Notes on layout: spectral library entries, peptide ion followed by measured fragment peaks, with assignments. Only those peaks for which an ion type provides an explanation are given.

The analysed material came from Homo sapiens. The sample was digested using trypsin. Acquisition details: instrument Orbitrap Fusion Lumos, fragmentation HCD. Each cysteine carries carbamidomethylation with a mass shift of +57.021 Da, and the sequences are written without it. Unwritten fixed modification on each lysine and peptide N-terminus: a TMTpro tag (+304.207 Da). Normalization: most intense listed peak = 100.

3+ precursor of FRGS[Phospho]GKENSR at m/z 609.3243
576.665/100 parent-H3PO4 3+; 175.119/23 y1; 376.194/12 y3; 305.214/11 tag ion; 734.426/8 b4-H3PO4; 262.151/7 y2;
452.283/4 b1; 994.559/4 y6; 112.087/4 R-NH3 immonium
How sure: 99%

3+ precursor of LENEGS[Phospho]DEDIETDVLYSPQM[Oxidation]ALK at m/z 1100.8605
451.320/100 y1; 1276.567/40 b9-H3PO4 isotope; 305.214/39 tag ion; 564.404/35 y2; 790.426/35 b4; 1275.563/30 b9-H3PO4;
635.441/29 y3; 226.118/29 internal PQ; 547.341/28 b2; 418.298/28 b1; 943.589/27 y6-CH4SO; 661.383/25 b3;
718.477/17 y4-CH4SO; 1373.540/17 b9; 201.123/14 internal DI-CO; 1030.621/14 y7-CH4SO; 1031.495/13 b7-H3PO4; 136.076/13 Y immonium;
167.081/11 internal SP-H2O; 373.154/11 internal PQM[Oxidation]; 217.082/10 internal TD; 1160.538/10 b8-H3PO4; 229.118/10 internal DI; 245.077/9 internal DE;
1094.618/9 y7; 1007.587/9 y6; 504.297/9 y6 2+; 390.303/9 a1; 916.469/9 b6-H3PO4; 782.476/8 y4;
199.071/8 internal TD-H2O; 847.449/8 b5; 243.134/8 internal IE; 1389.651/8 b10-H3PO4 isotope; 198.124/7 internal PQ-CO; 1388.649/7 b10-H3PO4;
185.092/7 internal SP
How sure: 99%